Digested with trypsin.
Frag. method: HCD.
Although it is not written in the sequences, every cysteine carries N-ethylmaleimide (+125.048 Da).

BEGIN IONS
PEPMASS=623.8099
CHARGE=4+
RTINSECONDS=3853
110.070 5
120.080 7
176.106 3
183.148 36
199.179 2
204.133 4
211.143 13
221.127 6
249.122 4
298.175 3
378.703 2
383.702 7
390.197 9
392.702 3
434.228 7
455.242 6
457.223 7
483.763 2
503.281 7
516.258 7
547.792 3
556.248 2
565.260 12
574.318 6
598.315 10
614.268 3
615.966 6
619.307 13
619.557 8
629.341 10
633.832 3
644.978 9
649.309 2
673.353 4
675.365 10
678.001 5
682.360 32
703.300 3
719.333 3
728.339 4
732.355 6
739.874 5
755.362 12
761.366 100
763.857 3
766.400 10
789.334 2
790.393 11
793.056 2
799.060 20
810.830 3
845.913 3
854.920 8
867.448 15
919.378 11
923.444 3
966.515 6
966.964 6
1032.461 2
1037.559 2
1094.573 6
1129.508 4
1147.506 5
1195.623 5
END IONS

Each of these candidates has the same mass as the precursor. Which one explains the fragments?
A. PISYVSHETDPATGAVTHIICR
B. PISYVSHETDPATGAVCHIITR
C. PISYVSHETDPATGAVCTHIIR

It is A, PISYVSHETDPATGAVTHIICR. b and y ions matched in the spectrum: 36 for A, 32 for B and 32 for C.

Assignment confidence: secure, 99%
Fragment matches: y20(3+) at 761.37 | a2 at 183.15 | y12(2+) at 682.36 | y21(3+) at 799.06 | y6 at 867.45 | p-18(4+) at 619.31 | b2 at 211.14 | b10(2+) at 565.26 | y14(2+) at 790.39 | y10(2+) at 598.32 | y5 at 766.40 | y4 at 629.34 | y17(3+) at 644.98 | y15(2+) at 854.92 | p-17(4+) at 619.56 | b8(2+) at 457.22 | y3 at 516.26 | y5(2+) at 383.70 | y6(2+) at 434.23 | y9 at 1094.57 | y16(3+) at 615.97 | y19(3+) at 732.36 | y17(2+) at 966.96 | y12(3+) at 455.24 | y7 at 966.52 | y13(2+) at 739.87 | Imm-H at 110.07 | y10 at 1195.62 | y18(3+) at 678.00 | b14(2+) at 728.34 | b10 at 1129.51 | y12-18(2+) at 673.35 | b14-18(2+) at 719.33 | y9(2+) at 547.79 | y11(2+) at 633.83 | y16(2+) at 923.44 | b3 at 298.18 | b7(2+) at 392.70 | b15(2+) at 763.86 | y15-18(2+) at 845.91 | y8 at 1037.56 | y7(2+) at 483.76 | b12(2+) at 649.31